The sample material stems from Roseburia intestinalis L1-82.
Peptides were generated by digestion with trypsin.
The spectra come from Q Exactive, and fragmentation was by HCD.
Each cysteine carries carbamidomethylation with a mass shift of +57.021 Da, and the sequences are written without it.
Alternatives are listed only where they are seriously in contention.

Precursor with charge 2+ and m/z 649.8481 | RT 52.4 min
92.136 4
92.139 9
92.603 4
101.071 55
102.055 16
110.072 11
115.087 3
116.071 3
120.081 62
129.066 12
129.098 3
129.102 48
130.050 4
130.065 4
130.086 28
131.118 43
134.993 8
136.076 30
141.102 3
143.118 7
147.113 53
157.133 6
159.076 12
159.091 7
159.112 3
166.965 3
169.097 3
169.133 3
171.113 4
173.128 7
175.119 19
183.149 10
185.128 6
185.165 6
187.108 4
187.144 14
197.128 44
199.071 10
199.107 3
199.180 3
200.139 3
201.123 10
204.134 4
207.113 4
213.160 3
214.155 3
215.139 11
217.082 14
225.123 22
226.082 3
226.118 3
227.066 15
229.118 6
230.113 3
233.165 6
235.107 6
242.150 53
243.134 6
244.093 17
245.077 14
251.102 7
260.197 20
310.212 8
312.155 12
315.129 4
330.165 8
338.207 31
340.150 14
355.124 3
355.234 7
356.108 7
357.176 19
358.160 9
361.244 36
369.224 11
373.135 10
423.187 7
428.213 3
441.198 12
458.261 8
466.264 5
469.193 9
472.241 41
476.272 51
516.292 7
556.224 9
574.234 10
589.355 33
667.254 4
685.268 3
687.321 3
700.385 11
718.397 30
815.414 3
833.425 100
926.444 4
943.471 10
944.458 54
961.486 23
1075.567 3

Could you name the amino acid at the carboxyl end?
The residue is lysine (K).

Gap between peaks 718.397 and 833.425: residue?
The difference is 115.028, which corresponds to aspartate (D), residue mass 115.027.

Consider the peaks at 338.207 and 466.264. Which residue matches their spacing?
The residue mass of glutamine (Q) is 128.059, which matches the gap of 128.057.

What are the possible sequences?
(-17.03)-QILQDEIDTLK (prob. 0.99)

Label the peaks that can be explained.
833.43 = y7, 101.07 = Q immonium, 944.46 = y8-NH3, 147.11 = y1, 242.15 = int(LQ), 476.27 = y4, 129.10 = y1-H2O, 197.13 = a2, 472.24 = y8-H2O(2+), 361.24 = y3, 589.36 = y5, 338.21 = b3, 718.40 = y6, 130.09 = y1-NH3, 961.49 = y8, 225.12 = b2, 260.20 = y2, 357.18 = int(LQD), 244.09 = int(QD), 102.06 = E immonium, 227.07 = int(DE-H2O), 187.14 = int(TL-CO), 245.08 = int(DE), 340.15 = int(DEI-H2O), 217.08 = int(DT), 312.16 = int(IDT-H2O), 700.39 = y6-H2O, 215.14 = int(TL), 943.47 = y8-H2O, 201.12 = int(ID-CO), 199.07 = int(DT-H2O), 373.14 = int(QDE), 358.16 = int(DEI), 458.26 = y4-H2O, 330.17 = int(IDT), 310.21 = a3, 355.23 = int(ILQ), 229.12 = int(ID), 243.13 = int(EI), 466.26 = b4, 207.11 = b2-H2O, 815.41 = y7-H2O, 214.16 = int(LQ-CO), 355.12 = int(QDE-H2O)

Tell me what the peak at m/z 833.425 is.
m/z 833.425 is due to y7, that is, the last 7 residues (DEIDTLK), charge 1+.

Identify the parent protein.
ABC transporter, solute-binding protein (RIL182_01477, C7GF55), residues 483 to 493.